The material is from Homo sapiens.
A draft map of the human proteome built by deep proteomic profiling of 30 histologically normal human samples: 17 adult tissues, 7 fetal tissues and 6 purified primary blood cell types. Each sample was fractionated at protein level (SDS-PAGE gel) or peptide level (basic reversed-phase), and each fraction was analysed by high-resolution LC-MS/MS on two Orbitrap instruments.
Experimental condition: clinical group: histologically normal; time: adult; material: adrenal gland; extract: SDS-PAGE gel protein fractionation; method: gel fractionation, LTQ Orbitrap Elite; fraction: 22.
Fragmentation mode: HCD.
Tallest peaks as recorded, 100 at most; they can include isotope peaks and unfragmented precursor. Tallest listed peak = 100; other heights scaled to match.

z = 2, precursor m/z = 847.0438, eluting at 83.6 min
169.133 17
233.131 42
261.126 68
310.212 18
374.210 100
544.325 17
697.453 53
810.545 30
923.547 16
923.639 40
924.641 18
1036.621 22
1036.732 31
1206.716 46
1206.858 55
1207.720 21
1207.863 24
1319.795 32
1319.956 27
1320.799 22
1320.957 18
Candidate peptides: {"M(+15.99)LLLGLLLLPLLAGAR": "tentative"}
Precursor neutral mass: 1692.073 Da
What each peak is:
374.210 → b3
261.126 → b2
233.131 → a2
310.212 → b3-CH4SO
544.325 → b5